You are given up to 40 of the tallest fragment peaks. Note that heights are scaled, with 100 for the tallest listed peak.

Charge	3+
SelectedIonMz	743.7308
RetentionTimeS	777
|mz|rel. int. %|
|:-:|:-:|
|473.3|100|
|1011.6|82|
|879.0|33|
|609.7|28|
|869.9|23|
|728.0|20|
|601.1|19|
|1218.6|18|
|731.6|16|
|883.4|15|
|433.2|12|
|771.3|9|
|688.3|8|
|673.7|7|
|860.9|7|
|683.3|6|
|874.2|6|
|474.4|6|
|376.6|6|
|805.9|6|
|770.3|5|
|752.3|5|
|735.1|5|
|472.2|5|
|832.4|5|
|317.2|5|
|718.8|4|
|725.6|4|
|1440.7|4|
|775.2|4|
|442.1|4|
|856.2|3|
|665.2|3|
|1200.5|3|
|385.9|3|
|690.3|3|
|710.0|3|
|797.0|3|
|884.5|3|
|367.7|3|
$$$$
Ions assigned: 473.3 = y(2); 688.3 = y(4); 832.4 = y(6); 1218.6 = y(10); 609.7 = y(10)^2+; 673.7 = y(11)^2+; 317.2 = b(1); 683.3 = b(5); 770.3 = b(6); 883.4 = b(7); 1011.6 = b(8); 728.0 = b(13)^2+; 771.3 = b(14)^2+; 879.0 = b(16)^2+; 1200.5 = y(10)-H2O; 752.3 = b(6)-H2O; 433.2 = b(7)-H2O^2+; 690.3 = b(12)-H2O^2+; 718.8 = b(13)-H2O^2+; 805.9 = b(15)-H2O^2+; 869.9 = b(16)-H2O^2+; 601.1 = y(10)-H2O^2+ or y(10)-NH3^2+; 474.4 = y(2) isotope; 884.5 = b(7) isotope
Match: [TMT6plex]-SPPTASLQPDSSGSSQPK[TMT6plex], very high, 99%
PTMs: a TMT 6/10/11-plex tag on the N-terminus and a TMT 6/10/11-plex tag on K18 | Molecular formula: C89[13C]8H159N23[15N]2O34 | Monoisotopic mass: 2228.1690 Da | Error: +0.7 ppm | Explained intensity: 84% | Bonds covered: 9 of 17 | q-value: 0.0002 | Organism: Mus musculus | Measured neutral mass: 2228.171 Da | Order taken from the database: P2-A5, P9-S12, S15-Q16, P17-K18

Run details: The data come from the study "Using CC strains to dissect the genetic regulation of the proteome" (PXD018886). Derived from Mus musculus. Sample conditions: material: liver; strain: Collaborative Cross inbred strains (mixed); mixed: 10 Collaborative Cross mice of both sexes plus pooled reference channel. Proteins were subjected to digestion with trypsin. Mass spectrometer: Orbitrap Fusion Lumos. Fragmentation method: CID. Fragment m/z values are accurate only to about 0.5.